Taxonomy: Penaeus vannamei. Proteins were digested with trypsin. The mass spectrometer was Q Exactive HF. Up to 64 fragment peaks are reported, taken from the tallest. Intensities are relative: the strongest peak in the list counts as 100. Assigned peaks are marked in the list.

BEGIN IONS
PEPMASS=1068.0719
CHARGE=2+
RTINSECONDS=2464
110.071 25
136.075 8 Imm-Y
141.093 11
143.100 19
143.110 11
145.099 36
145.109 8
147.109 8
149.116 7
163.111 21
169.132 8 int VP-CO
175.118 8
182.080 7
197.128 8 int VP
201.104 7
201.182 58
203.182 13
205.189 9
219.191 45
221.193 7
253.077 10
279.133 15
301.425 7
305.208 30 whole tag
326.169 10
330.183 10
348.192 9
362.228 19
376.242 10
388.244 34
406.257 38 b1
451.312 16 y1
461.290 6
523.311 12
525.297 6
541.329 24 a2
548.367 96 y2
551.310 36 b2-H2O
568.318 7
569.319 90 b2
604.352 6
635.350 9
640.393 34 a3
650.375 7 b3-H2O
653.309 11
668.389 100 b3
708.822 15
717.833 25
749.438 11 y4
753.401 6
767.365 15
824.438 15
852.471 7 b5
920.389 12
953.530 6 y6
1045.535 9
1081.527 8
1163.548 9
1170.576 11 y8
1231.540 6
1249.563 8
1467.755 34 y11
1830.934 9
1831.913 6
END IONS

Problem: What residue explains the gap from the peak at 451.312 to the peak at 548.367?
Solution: Peak-to-peak difference 97.055; matches proline (P), residue mass 97.053.

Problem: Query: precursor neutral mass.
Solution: 2134.129 Da, calculated as (m/z − 1.00728) × 2.

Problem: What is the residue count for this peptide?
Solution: The peptide has 14 residues.

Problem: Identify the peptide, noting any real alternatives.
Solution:
1. (+304.21)-TYVPSLGC(+57.02)GFSNPK(+304.21) - 99%